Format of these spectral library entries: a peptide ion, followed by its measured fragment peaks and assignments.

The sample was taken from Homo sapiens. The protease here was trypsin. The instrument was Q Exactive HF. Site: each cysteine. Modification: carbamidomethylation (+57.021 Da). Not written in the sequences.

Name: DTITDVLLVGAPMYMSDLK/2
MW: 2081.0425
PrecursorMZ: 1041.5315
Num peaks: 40
175.119 222
199.108 159
227.102 182
267.148 196
312.156 244 b3-H2O
316.150 127 TDV internal
342.130 584
404.227 185
413.204 252 b4-H2O
429.232 126 ITDV internal
441.197 179
462.253 154 y4
517.306 132
528.228 174 b5-H2O
593.293 159 y5
627.296 188 b6-H2O
645.308 263 b6
646.343 157
725.261 160 PMYMSD internal
740.378 190 b7-H2O
756.360 158 y6
758.392 241 b7
774.414 291
887.503 221
888.489 130
984.454 658 y8
1000.575 188
1055.490 327 y9
1112.513 999 y10
1129.604 122
1130.622 179
1211.580 403 y11
1259.646 142
1324.651 252
1345.688 330
1346.701 625
1437.748 202 y13
1445.777 178
1560.801 234
1786.885 229
Confidence: very high

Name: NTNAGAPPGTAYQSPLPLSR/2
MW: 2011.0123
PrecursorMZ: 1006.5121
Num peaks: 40
175.118 48 y1
186.087 46 NA internal
216.098 145 b2
244.091 56
244.165 122
314.145 46 NAGA internal
356.146 44
389.182 73
458.198 46 b5
472.286 88 y4
484.215 44
488.247 46
494.196 45
495.184 88
511.222 60 b6-H2O
512.207 126 b6-NH3
529.232 59 b6
599.302 108
682.421 65 y6
686.340 79
693.864 62 y13^2
742.397 449 y14^2
769.459 78 y7
820.393 56
849.391 58
962.469 69
1060.570 63 y9
1131.603 71 y10
1162.578 57
1232.657 43 y11
1289.681 91 y12
1378.703 57
1379.687 48
1386.741 196 y13
1405.666 73
1412.620 45
1465.762 71 y14-H2O
1466.760 71 y14-NH3
1483.790 999 y14
1611.839 135 y16
Confidence: very high

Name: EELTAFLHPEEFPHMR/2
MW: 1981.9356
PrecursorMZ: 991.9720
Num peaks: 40
147.113 92
175.119 148 y1
186.124 213
213.087 159
259.092 102 b2
270.108 131
283.140 68
294.181 188
311.134 83
380.194 140
398.203 533
455.213 67 b4-H2O
497.272 124
508.240 85
526.255 103 b5-H2O
540.275 131 y4
544.266 89 b5
608.307 100
673.315 72 b6-H2O
687.339 121 y5
691.325 84 b6
755.366 96
816.378 78 y6
913.467 64
920.427 115
941.469 90 b8
969.962 85
973.467 68
974.477 73
1042.477 999 y8
1097.503 174
1179.533 469 y9
1292.619 150 y10
1297.589 66
1298.588 99
1396.671 81
1425.623 73
1439.683 110 y11
1442.659 685
1510.710 74 y12
Confidence: very high

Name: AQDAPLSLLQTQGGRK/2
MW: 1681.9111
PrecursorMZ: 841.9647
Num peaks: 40
147.112 136 y1
175.118 207
183.075 148 b2-NH3
184.071 129
200.102 264 b2
201.124 110 LS internal
244.164 162
245.076 78
255.106 108
266.160 147
274.100 240
284.171 266
315.129 601 b3
345.139 143
358.162 212
386.164 83 b4
388.144 376
398.202 159
646.354 152 y6
649.372 142 y12^2
668.311 191
696.305 221
774.425 257 y7
799.438 206
801.324 129
865.395 139
887.508 364 y8
949.466 195
964.375 206
978.417 140
1000.576 149 y9
1051.423 474
1086.520 156
1087.625 350 y10
1088.605 156
1182.465 322
1183.451 200
1297.756 999 y12
1299.741 162
1483.793 82 y14
Confidence: very high